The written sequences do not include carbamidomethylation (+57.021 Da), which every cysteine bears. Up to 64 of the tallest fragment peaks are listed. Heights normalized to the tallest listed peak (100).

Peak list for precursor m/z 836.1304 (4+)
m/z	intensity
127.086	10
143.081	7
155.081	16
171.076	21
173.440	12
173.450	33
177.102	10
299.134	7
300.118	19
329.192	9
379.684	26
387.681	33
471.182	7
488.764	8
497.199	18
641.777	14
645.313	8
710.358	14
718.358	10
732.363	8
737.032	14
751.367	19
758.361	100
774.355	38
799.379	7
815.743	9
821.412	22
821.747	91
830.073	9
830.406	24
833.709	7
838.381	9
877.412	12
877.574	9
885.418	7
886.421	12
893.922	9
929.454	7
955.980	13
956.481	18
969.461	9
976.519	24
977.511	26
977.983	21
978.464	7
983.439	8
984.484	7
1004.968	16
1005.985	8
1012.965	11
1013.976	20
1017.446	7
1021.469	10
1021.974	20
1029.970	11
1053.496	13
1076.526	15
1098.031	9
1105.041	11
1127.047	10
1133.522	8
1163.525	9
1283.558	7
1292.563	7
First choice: GFSGLDGAKGDAGP[Oxidation]AGPKGEP[Oxidation]GSP[Oxidation]GENGAP[Oxidation]GQMGPR
Probability: 0.25
Could also be: GFSGLDGAKGDAGPAGP[Oxidation]KGEP[Oxidation]GSP[Oxidation]GENGAP[Oxidation]GQMGPR (confidence 0.05)
Precursor neutral mass: 3340.492 Da
Fragment annotation for the leading candidate:
* 329.192 = y3
* 645.313 = y6
* 758.361 = y7
* 379.684 = y7++
* 886.421 = y9
* 1012.965 = y21++
* 1133.522 = b13
* 978.464 = b22++
* 1021.974 = b23++
* 838.381 = b28+++
* 983.439 = y10-NH3
* 641.777 = y13-NH3++
* 969.461 = b22-H2O++
* 177.102 = a2
* 299.134 = int. P[Oxidation]GQ
* 300.118 = int. GEP[Oxidation]
* 471.182 = int. P[Oxidation]GENG

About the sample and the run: The sample was obtained from Homo sapiens. The sample: run type: medium control; material: liver extracellular matrix hydrogel without cells; medium: human liver extracellular matrix hydrogel. The proteins had been digested by trypsin. Fragmentation was carried out by HCD, with Orbitrap Fusion as the instrument.